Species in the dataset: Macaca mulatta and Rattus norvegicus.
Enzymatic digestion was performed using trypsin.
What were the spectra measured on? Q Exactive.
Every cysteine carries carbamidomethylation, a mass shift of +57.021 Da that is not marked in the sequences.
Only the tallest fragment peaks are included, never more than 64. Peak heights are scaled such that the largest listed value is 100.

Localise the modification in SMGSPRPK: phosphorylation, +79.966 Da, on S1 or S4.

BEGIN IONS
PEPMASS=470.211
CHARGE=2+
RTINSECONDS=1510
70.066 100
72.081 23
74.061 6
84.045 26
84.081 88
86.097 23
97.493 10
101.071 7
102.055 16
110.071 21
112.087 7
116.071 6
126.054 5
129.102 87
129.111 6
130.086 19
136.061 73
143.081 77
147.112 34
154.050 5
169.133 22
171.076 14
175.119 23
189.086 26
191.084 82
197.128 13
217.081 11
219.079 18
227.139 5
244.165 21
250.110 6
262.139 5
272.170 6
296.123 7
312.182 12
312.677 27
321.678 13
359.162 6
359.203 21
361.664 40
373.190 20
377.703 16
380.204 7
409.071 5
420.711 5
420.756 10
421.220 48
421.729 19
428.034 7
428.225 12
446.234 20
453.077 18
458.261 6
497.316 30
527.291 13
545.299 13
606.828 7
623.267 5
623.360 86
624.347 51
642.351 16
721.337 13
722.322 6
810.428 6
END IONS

The modification resides on S4; written in full, SMGS(+79.97)PRPK. Supporting ion data: b2+ at 219.079 and y6+ at 721.337. Fit: S4, not S1.

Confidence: 99%
Peak identities: Imm-P 70.066 | Imm-K-NH3 84.081 | y1-H2O+ 129.102 | y6-H3PO4+ 623.360 | a2+ 191.084 | precursor-H3PO4++ 421.220 | y1+ 147.112 | y4+ 497.316 | y2+ 244.165 | y1-NH3+ 130.086 | b2+ 219.079 | y7-H3PO4++ 377.703 | y6+ 721.337 | y6-H3PO4++ 312.182 | Imm-R-NH3 112.087 | Imm-R 129.111 | y2-NH3+ 227.139